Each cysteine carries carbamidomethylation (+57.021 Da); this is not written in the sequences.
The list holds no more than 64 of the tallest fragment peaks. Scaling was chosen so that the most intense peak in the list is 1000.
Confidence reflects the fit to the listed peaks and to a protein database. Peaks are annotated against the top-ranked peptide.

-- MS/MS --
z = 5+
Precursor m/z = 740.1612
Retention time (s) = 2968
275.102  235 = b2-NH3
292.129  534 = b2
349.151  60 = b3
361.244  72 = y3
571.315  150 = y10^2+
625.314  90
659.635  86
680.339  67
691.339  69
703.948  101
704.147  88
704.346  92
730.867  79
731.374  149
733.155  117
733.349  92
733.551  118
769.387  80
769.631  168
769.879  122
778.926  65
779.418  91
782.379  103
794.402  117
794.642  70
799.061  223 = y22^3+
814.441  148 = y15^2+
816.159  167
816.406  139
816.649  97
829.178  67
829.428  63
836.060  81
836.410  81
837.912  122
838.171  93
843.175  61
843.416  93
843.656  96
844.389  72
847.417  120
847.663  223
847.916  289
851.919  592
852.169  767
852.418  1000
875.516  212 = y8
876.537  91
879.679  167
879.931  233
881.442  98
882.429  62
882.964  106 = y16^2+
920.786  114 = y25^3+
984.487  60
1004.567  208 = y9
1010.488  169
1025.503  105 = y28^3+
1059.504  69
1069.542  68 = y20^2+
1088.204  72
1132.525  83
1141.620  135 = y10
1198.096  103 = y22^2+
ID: YQGSSVSNLHVEPCGTNTHASSLQHENSSLLLTK picked at isotope +1, good
Mods: only the fixed ones | Calculated monoisotopic mass: 3694.7646 Da | Explained intensity: 25% | Cleavages seen: 12 of 33 | Order not shown by the fragments: Y1-Q2, S4-V6, S7-L9, H10-E12, P13-C14, G15-T18, A20-Q24, N27-L31, L32-K34

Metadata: organism=Homo sapiens. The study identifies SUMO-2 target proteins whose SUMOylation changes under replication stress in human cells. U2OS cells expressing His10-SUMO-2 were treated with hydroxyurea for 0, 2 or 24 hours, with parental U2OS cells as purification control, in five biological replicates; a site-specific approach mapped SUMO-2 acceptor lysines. Digested with trypsin. The peptide ions were fragmented by HCD.